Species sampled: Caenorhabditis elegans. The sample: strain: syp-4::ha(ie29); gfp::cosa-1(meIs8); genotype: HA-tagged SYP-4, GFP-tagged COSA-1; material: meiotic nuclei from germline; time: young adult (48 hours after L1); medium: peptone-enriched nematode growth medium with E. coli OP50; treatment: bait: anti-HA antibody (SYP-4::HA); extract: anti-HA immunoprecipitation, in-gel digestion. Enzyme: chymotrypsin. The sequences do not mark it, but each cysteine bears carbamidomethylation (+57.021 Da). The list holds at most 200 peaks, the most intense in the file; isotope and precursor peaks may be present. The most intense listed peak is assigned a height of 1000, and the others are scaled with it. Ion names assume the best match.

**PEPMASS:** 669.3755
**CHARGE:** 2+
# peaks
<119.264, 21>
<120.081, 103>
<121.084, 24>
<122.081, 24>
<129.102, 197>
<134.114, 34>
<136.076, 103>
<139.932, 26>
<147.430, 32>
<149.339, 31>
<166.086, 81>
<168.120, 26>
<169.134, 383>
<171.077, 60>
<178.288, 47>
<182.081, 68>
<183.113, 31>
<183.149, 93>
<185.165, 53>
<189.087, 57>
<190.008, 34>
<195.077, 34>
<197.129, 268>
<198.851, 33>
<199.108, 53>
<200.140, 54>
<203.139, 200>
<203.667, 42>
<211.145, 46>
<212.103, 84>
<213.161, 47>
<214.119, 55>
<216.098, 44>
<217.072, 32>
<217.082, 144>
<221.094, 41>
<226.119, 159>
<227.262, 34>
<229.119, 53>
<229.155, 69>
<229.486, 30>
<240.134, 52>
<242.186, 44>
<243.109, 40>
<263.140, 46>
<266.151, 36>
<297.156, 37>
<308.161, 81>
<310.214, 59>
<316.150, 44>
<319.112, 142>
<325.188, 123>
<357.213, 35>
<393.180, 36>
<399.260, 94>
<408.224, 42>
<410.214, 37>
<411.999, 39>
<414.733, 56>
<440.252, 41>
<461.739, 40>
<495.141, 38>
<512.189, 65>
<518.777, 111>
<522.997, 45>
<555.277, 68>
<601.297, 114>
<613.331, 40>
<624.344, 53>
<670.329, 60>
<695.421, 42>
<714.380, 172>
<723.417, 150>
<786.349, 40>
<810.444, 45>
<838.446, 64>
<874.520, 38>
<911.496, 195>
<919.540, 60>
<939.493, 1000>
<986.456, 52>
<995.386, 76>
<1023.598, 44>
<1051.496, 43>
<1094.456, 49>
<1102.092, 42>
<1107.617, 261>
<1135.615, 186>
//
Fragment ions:
203.139,y2 +IA
399.260,y4 +PV
217.082,b2 +TD
316.150,b3 +V
601.297,b5 +ER
714.380,b6 +L
939.493,b8 +PQ
518.777,b9++ +P
1135.615,b10 +V
461.739,b8-NH3++
189.087,a2
911.496,a8
1107.617,a10
310.214,int PVI
325.188,int QPV
Candidate sequences:
* TDVERLPQPVIA [almost certain]
Mods: none
Calculated mass: 1336.7351 Da
Protein match: Enoyl-CoA hydratase, mitochondrial (ech-5, O45106)
Protein positions: 119-130
Species: Caenorhabditis elegans
Cleavage: one end was not made by the enzyme
Residues the ladder does not order: T1-D2, E4-R5, P7-Q8, I11-A12